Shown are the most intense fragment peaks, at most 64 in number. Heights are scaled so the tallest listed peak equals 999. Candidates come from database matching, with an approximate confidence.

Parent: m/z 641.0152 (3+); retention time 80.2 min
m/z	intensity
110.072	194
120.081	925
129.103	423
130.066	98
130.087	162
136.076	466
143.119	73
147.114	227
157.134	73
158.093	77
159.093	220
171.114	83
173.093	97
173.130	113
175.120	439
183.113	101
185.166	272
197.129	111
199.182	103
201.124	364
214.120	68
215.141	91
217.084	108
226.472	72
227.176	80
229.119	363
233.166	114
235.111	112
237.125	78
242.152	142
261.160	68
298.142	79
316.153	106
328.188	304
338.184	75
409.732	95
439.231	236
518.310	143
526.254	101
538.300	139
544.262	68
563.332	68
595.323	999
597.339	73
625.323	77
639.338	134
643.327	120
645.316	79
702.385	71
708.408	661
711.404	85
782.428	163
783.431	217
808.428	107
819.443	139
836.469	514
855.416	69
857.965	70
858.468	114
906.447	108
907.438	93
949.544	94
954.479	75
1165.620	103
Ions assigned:
mz,ion
136.076,imm Y
143.119,internal LG-CO
158.093,y1-NH3
171.114,internal LG
175.120,y1
201.124,a2
217.084,internal SE
229.119,b2
242.152,internal IQ
298.142,internal LSD-H2O
316.153,internal LSD
328.188,b3
338.184,y2
409.732,y7-H2O²⁺
439.231,y3
538.300,y4
595.323,y5
625.323,b6-H2O
643.327,b6
708.408,y6
819.443,y7-NH3
836.469,y7
949.544,y8
954.479,b9-H2O
1165.620,y10
Best match: LDVLSDLSEIQLGVTYR
Reliability: 0.99
Chemical formula: C85H141N21O29
Error: +1.7 ppm
Explained intensity: 52%
Observed mass: 1920.024 Da
Stretches of unproven order: L1-D2, L4-D6, S8-E9

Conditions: Proteins were proteolysed with trypsin. Fragmentation technique: HCD.